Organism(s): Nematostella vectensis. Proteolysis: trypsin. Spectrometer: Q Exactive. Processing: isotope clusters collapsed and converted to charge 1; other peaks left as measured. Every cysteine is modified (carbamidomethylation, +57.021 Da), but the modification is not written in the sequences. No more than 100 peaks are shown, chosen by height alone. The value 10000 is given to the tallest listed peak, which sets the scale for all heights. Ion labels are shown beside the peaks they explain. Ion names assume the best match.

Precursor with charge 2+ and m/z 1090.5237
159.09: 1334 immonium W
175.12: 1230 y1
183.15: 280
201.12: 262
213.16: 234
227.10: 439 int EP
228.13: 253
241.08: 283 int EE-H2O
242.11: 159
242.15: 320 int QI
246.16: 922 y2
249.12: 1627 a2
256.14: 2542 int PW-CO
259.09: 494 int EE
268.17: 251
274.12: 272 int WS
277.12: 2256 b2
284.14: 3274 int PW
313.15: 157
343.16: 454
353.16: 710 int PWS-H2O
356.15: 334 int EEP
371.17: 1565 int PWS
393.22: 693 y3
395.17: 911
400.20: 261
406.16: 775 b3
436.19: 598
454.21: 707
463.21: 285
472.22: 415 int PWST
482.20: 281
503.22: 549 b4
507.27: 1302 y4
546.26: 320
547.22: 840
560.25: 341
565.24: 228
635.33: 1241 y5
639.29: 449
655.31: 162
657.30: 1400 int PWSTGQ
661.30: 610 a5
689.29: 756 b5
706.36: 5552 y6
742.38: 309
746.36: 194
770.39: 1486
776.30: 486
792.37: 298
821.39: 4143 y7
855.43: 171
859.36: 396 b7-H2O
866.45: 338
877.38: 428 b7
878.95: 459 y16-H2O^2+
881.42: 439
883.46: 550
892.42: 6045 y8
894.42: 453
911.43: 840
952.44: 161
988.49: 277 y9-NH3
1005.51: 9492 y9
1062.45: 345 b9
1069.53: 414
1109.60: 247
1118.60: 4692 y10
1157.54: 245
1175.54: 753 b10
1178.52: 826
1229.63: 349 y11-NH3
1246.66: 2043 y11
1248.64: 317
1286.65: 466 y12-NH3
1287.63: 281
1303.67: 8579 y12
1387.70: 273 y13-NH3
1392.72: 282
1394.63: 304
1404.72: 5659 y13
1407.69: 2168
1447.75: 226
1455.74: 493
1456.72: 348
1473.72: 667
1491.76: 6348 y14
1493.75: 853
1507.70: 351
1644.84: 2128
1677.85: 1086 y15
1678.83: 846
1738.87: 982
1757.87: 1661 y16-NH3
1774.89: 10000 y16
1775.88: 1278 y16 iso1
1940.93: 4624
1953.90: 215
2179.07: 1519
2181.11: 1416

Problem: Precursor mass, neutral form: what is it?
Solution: Subtract 1.00728 from the m/z and multiply the result by 2: 2179.033 Da.

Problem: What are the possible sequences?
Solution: FEEPWSTGQILADAQNFAR
Probability correct: 99%